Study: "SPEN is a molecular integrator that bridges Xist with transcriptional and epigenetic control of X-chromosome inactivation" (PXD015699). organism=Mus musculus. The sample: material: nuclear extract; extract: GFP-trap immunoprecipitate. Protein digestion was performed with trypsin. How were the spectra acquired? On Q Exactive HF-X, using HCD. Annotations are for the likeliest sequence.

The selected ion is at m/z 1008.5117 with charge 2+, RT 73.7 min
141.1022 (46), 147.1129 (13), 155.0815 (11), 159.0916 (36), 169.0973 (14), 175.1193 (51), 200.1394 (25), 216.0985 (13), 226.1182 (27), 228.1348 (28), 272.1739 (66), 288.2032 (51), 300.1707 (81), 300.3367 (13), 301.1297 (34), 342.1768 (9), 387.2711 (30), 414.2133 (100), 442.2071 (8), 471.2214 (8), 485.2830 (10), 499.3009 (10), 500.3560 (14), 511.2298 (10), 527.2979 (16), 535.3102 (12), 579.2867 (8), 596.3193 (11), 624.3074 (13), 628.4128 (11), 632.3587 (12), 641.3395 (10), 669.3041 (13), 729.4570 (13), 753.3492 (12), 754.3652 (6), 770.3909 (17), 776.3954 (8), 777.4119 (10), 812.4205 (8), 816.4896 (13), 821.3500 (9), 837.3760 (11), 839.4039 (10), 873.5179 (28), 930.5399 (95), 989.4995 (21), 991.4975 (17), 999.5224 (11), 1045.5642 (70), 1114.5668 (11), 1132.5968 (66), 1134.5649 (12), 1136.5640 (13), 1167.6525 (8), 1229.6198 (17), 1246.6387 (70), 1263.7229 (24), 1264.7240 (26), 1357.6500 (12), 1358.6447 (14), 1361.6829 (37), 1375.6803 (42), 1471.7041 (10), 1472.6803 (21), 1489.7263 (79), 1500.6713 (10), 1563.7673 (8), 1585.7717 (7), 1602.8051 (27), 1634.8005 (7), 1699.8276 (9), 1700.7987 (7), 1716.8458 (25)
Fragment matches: y(1) +R = 175.12, y(2) +L = 288.20, y(3) +V = 387.27, y(4) +L = 500.36, y(5) +Q = 628.41, y(6) +T = 729.46, y(7) +S = 816.49, y(8) +G = 873.52, y(9) +G = 930.54, y(10) +N[Deamidated] = 1045.56, y(11) +S = 1132.60, y(12) +N = 1246.64, y(13) +E = 1375.68, y(14) +N = 1489.73, y(15) +L = 1602.81, y(16) +N = 1716.85, b(2) +IW = 300.17, b(3) +N = 414.21, b(4) +L = 527.30, b(5) +N = 641.34, b(6) +E = 770.39, y(12)-NH3 = 1229.62, y(13)-NH3 = 1358.64, y(14)-H2O = 1471.70, y(15)-NH3 = 1585.77, y(16)-NH3 = 1699.83, a(2) = 272.17, a(4) = 499.30, int NL-CO = 200.14, int NL = 228.13, int WN = 301.13, int NLN = 342.18, int NLNE = 471.22, imm W = 159.09
Peptide call: IWNLNENSN[Deamidated]GGSTQLVLR - firm, 99%
Modifications: deamidation on N9; Monoisotopic mass: 2015.0072 Da; Mass error: +0.8 ppm; Matched intensity: 68%; Cleavages seen: 16 of 17; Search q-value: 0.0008; Species: Mus musculus; Observed mass: 2015.009 Da